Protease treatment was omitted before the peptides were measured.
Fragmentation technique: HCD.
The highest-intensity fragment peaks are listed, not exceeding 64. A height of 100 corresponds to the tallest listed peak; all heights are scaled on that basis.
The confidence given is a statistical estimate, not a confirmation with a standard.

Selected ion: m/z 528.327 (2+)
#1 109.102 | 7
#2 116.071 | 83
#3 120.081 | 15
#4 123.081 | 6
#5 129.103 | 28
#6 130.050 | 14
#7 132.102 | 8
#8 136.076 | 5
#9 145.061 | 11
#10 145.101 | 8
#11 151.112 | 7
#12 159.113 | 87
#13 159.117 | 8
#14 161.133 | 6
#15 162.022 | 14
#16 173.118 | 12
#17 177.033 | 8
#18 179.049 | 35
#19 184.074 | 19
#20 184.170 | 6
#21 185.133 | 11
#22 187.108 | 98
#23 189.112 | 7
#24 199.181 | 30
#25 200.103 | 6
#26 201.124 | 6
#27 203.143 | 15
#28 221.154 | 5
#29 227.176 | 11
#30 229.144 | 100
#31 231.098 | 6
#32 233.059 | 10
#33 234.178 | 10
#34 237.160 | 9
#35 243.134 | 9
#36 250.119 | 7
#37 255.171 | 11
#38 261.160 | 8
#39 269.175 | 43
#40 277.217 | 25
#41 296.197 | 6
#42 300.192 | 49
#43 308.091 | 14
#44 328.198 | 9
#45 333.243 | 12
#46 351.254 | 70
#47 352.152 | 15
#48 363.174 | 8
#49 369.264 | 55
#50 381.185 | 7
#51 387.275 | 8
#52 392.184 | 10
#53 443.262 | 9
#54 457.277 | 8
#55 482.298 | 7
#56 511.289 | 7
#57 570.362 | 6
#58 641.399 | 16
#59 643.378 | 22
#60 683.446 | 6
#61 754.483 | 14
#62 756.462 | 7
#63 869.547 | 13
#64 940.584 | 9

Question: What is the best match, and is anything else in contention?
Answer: SVLISLKQAP
Confidence: 0.99
Not ruled out: nothing close

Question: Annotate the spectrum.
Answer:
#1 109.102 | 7 [?]
#2 116.071 | 83 [y1]
#3 120.081 | 15 [?]
#4 123.081 | 6 [?]
#5 129.103 | 28 [?]
#6 130.050 | 14 [?]
#7 132.102 | 8 [?]
#8 136.076 | 5 [?]
#9 145.061 | 11 [?]
#10 145.101 | 8 [?]
#11 151.112 | 7 [?]
#12 159.113 | 87 [a2]
#13 159.117 | 8 [?]
#14 161.133 | 6 [?]
#15 162.022 | 14 [?]
#16 173.118 | 12 [?]
#17 177.033 | 8 [?]
#18 179.049 | 35 [?]
#19 184.074 | 19 [?]
#20 184.170 | 6 [?]
#21 185.133 | 11 [?]
#22 187.108 | 98 [b2]
#23 189.112 | 7 [?]
#24 199.181 | 30 [?]
#25 200.103 | 6 [?]
#26 201.124 | 6 [?]
#27 203.143 | 15 [?]
#28 221.154 | 5 [?]
#29 227.176 | 11 [?]
#30 229.144 | 100 [?]
#31 231.098 | 6 [?]
#32 233.059 | 10 [?]
#33 234.178 | 10 [?]
#34 237.160 | 9 [?]
#35 243.134 | 9 [?]
#36 250.119 | 7 [?]
#37 255.171 | 11 [?]
#38 261.160 | 8 [?]
#39 269.175 | 43 [?]
#40 277.217 | 25 [?]
#41 296.197 | 6 [?]
#42 300.192 | 49 [b3]
#43 308.091 | 14 [?]
#44 328.198 | 9 [internal KQA]
#45 333.243 | 12 [?]
#46 351.254 | 70 [?]
#47 352.152 | 15 [?]
#48 363.174 | 8 [?]
#49 369.264 | 55 [?]
#50 381.185 | 7 [?]
#51 387.275 | 8 [?]
#52 392.184 | 10 [?]
#53 443.262 | 9 [y4]
#54 457.277 | 8 [internal SLKQ]
#55 482.298 | 7 [b5-H2O]
#56 511.289 | 7 [?]
#57 570.362 | 6 [?]
#58 641.399 | 16 [?]
#59 643.378 | 22 [y6]
#60 683.446 | 6 [?]
#61 754.483 | 14 [?]
#62 756.462 | 7 [y7]
#63 869.547 | 13 [b8]
#64 940.584 | 9 [b9]

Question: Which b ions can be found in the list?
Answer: b2, b3, b8 and b9.

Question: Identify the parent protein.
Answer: Clathrin light chain A (Clta, O08585), residues 223 to 232.

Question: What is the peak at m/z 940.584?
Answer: The ion b9 accounts for m/z 940.584: the first 9 residues (SVLISLKQA), charge 1+.

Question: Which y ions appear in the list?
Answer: y1, y4, y6 and y7.